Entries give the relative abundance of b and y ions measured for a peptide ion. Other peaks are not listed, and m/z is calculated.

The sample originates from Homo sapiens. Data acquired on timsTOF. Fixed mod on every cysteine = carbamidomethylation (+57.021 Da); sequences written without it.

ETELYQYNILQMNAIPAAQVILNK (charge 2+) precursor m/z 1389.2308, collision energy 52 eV
374.240 28 y3+
487.324 39 y4+
636.288 33 b5+
927.409 33 b7+
953.578 100 y9+
1041.452 56 b8+
1066.662 53 y10+
1154.536 22 b9+
1267.620 54 b10+
1382.782 28 y13+
1623.925 69 y15+

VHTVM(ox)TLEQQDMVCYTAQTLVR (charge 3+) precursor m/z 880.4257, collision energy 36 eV
343.171 26 b6++
344.211 11 y6++
387.271 36 y3+
437.251 28 b4+
476.267 49 y8++
488.319 20 y4+
556.282 100 y9++
584.286 9 b5+
592.292 30 b10++
605.816 37 y10++
616.378 37 y5+
649.806 54 b11++
685.334 18 b6+
687.415 42 y6+
715.326 24 b12++
728.850 30 y12++
764.860 29 b13++
788.462 26 y7+
792.879 24 y13++
798.418 24 b7+
844.876 24 b14++
856.908 17 y14++
926.407 21 b15++
927.460 18 b8+
951.526 34 y8+
976.931 28 b16++
1028.495 46 y17++
1055.519 36 b9+
1076.479 36 b18++
1102.013 28 y18++
1111.557 9 y9+
1127.003 29 b19++
1183.545 29 b20++
1183.578 13 b10+
1202.071 21 y20++
1210.625 11 y10+
1298.604 23 b11+
1429.645 35 b12+
1528.713 12 b13+

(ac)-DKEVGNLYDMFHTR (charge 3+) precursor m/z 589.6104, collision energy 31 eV
286.140 55 b2+
343.161 66 b6++
403.684 84 y6++
413.226 64 y3+
415.182 69 b3+
485.216 98 y7++
514.251 50 b4+
541.758 50 y8++
560.294 92 y4+
571.272 41 b5+
604.269 100 b10++
627.290 92 y10++
676.824 87 y11++
685.315 65 b6+
691.334 92 y5+
741.346 66 y12++
798.399 53 b7+
806.361 75 y6+
969.425 41 y7+
1076.490 29 b9+
1196.552 47 y9+
1253.573 57 y10+
1354.598 37 b11+

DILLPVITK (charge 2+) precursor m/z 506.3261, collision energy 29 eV
229.118 8 b2+
248.160 4 y2+
342.202 42 b3+
361.245 13 y3+
455.286 6 b4+
460.313 10 y4+
557.366 100 y5+
651.408 8 b6+
670.450 39 y6+
783.534 64 y7+
865.539 4 b8+
896.618 6 y8+

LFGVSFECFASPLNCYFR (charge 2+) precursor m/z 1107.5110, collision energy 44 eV
318.181 82 b3+
322.187 100 y2+
417.250 38 b4+
485.251 50 y3+
504.282 46 b5+
645.281 78 y4+
651.350 60 b6+
759.324 23 y5+
780.393 69 b7+
940.423 44 b8+
969.461 74 y7+
1056.493 49 y8+
1087.492 48 b9+
1127.530 41 y9+
1158.529 76 b10+
1245.561 32 b11+
1274.599 26 y10+
1434.629 32 y11+
1455.698 45 b13+
1569.741 35 b14+

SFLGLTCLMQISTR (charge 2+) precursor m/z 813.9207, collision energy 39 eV
235.108 24 b2+
276.167 31 y2+
348.192 86 b3+
363.199 52 y3+
405.213 67 b4+
476.283 33 y4+
518.297 64 b5+
604.341 63 y5+
619.345 38 b6+
735.382 55 y6+
779.376 25 b7+
848.466 59 y7+
892.460 33 b8+
1008.497 67 y8+
1023.500 26 b9+
1109.544 100 y9+
1151.559 23 b10+
1222.628 17 y10+
1264.643 16 b11+
1279.650 14 y11+
1392.734 16 y12+

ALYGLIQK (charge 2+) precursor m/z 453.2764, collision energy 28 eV
275.171 53 y2+
388.255 100 y3+
501.340 53 y4+
518.297 36 b5+
558.361 68 y5+
721.424 99 y6+

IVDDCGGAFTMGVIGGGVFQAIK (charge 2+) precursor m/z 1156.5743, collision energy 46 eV
260.197 18 y2+
331.234 46 y3+
443.214 60 b4+
459.293 45 y4+
603.244 52 b5+
606.361 32 y5+
660.266 25 b6+
717.287 48 b7+
762.451 55 y7+
788.324 62 b8+
819.472 17 y8+
876.494 37 y9+
935.393 80 b9+
989.578 100 y10+
1036.440 45 b10+
1088.646 36 y11+
1145.668 40 y12+
1167.481 31 b11+
1224.502 18 b12+
1323.571 30 b13+
1377.756 32 y14+
1436.655 31 b14+
1493.676 25 b15+
1524.824 34 y15+
1595.861 28 y16+

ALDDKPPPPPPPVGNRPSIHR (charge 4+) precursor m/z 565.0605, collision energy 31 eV
320.669 35 b6++
369.195 68 b7++
415.182 7 b4+
417.721 19 b8++
466.248 27 b9++
468.760 18 y8++
543.277 12 b5+
566.820 51 y10++
609.347 42 y5+
615.347 100 y11++
640.330 30 b6+
663.873 32 y12++
712.399 61 y13++
737.383 14 b7+
760.926 21 y14++
765.448 18 y6+
809.452 18 y15++
834.436 20 b8+
857.979 29 y16++
879.491 9 y7+
931.488 13 b9+
936.512 14 y8+
1132.633 12 y10+

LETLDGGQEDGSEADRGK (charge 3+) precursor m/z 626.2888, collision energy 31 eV
204.134 47 y2+
243.134 29 b2+
338.175 74 y6++
344.182 59 b3+
360.235 24 y3+
457.266 34 b4+
475.262 47 y4+
546.299 54 y5+
624.776 100 y12++
653.287 79 y13++
675.342 28 y6+
710.800 93 y14++
762.374 45 y7+
767.342 32 y15++
817.866 45 y16++
819.396 37 y8+
882.388 93 y17++
934.422 16 y9+
1063.465 21 y10+
1248.545 36 y12+